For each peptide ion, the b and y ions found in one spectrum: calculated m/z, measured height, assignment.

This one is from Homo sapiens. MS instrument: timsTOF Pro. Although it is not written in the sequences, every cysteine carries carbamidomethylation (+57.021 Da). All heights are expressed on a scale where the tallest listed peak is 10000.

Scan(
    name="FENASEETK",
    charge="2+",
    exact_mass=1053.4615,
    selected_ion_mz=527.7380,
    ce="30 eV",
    ms2=[(248.16, 9399, "y2"), (277.12, 10000, "b2"), (506.25, 6201, "y4"), (778.36, 8901, "y7"), (907.40, 6401, "y8")]
)

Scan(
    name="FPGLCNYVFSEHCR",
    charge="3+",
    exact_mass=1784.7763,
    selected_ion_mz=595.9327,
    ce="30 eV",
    ms2=[(245.13, 5044, "b2"), (335.15, 7690, "y2"), (418.18, 9829, "y6++"), (472.21, 6240, "y3"), (575.26, 10000, "b5"), (601.25, 4102, "y4"), (686.28, 6152, "y10++"), (688.28, 7690, "y5"), (689.31, 6924, "b6"), (742.82, 6240, "y11++"), (771.33, 5811, "y12++"), (835.35, 5044, "y6"), (852.37, 4102, "b7"), (934.42, 4443, "y7"), (951.44, 5215, "b8"), (1097.48, 5386, "y8"), (1098.51, 7095, "b9"), (1211.53, 5215, "y9")]
)

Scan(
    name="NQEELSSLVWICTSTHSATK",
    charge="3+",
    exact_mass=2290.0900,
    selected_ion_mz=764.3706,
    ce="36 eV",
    ms2=[(248.16, 7378, "y2"), (501.19, 7021, "b4"), (701.31, 10000, "b6"), (832.42, 6382, "y8"), (839.42, 3831, "y15++"), (901.43, 5601, "b8"), (992.45, 3403, "y9"), (1000.49, 3760, "b9"), (1022.48, 4185, "b18++"), (1025.00, 7446, "y18++"), (1105.53, 8228, "y10"), (1291.61, 4255, "y11")]
)

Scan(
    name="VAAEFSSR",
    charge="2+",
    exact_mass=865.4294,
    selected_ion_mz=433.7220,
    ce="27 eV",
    ms2=[(242.15, 8140, "b3"), (496.25, 640, "y4"), (625.29, 7036, "y5"), (696.33, 7207, "y6"), (767.37, 10000, "y7")]
)

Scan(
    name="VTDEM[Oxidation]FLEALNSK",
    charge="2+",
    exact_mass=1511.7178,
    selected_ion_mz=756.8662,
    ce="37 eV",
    ms2=[(234.14, 4021, "y2"), (348.19, 5327, "y3"), (445.19, 3567, "b4"), (461.27, 2462, "y4"), (532.31, 6382, "y5"), (592.23, 9648, "b5"), (661.35, 10000, "y6"), (739.30, 3467, "b6"), (774.44, 8691, "y7"), (852.38, 503, "b7"), (921.50, 1909, "y8"), (981.42, 1709, "b8"), (1068.54, 2764, "y9"), (1165.54, 1959, "b10"), (1197.58, 3167, "y10"), (1312.61, 2312, "y11"), (1413.66, 2512, "y12")]
)

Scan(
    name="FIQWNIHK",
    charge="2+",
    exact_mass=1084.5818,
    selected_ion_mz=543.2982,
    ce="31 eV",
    ms2=[(284.17, 3132, "y2"), (397.26, 4243, "y3"), (511.30, 7881, "y4"), (689.34, 6567, "b5"), (697.38, 7173, "y5"), (825.44, 3940, "y6"), (938.52, 10000, "y7")]
)

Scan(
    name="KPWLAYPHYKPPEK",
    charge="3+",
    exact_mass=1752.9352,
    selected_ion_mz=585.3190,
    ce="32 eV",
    ms2=[(373.21, 2593, "y3"), (449.74, 8706, "y7++"), (470.26, 7500, "y4"), (596.36, 8979, "b5"), (598.36, 4075, "y5"), (671.86, 6113, "y11++"), (759.42, 4075, "b6"), (761.42, 4075, "y6"), (804.42, 10000, "b13++"), (813.43, 7129, "y13++"), (898.48, 7129, "y7"), (995.53, 9907, "y8")]
)